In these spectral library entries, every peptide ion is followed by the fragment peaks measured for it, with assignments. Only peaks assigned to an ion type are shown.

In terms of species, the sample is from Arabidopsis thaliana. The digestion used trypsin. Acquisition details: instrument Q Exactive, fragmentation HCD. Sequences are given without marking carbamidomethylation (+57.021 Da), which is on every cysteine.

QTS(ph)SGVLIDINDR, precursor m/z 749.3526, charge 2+
175.119	23	y1+
202.119	6	a2+
212.103	7	b2-H2O+
230.114	11	b2+
379.102	4	b3-H2O+
404.189	19	y3+
517.273	34	y4+
524.139	13	b5-NH3+
542.256	4	b6-H3PO4+
585.812	5	y11-H3PO4++
586.313	5	y11-H3PO4++ 13C
622.225	5	b6-H2O+
623.207	17	b6-NH3+
632.300	75	y5+
640.235	5	b6+
700.362	18	precursor-H3PO4++
736.293	11	b7-NH3+
740.346	60	precursor-H2O++
745.384	61	y6+
858.468	100	y7+
957.539	18	y8+
1014.557	27	y9+
1101.588	21	y10+
1170.615	18	y11-H3PO4+
1268.587	8	y11+
Certainty: 95%

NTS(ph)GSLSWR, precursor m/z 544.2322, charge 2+
175.119	27	y1+
188.103	47	a2+
198.087	22	b2-H2O+
199.071	9	b2-NH3+
201.124	9	int. SL
216.098	45	b2+
361.198	21	y2+
383.097	8	b3+
387.699	45	y7-H3PO4++
438.223	28	y8-H3PO4++
448.231	64	y3+
487.212	10	y8++
495.240	8	precursor-H3PO4++
535.226	43	precursor-H2O++
535.724	47	precursor-NH3++
561.315	40	y4+
648.346	24	y5+
705.368	89	y6+
774.390	100	y7-H3PO4+
872.367	52	y7+
Certainty: 99%

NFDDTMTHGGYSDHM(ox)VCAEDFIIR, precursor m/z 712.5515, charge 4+
234.124	100	a2+
235.108	12	int. FD-CO
245.092	5	b2-NH3+
262.119	27	b2+
263.103	6	int. FD
288.203	7	y2+
401.286	8	y3+
548.356	16	y4+
663.381	15	y5+
674.969	6	y17+++
708.294	10	precursor-NH3++++
708.549	8	precursor-NH3++++ 13C
708.649	8	y18+++
708.793	11	precursor-NH3++++ 13C2
786.011	13	y20+++
792.427	9	y6+
824.354	25	y21+++
862.695	94	y22+++
863.462	13	y7+
911.415	8	y16-CH4SO++
911.722	14	y23+++
943.416	13	y16++
979.948	4	y17-CH4SO++
1011.943	7	y17++
1023.494	28	y8+
1062.464	5	y18++
1122.559	21	y9+
1269.604	5	y10+
Certainty: 99%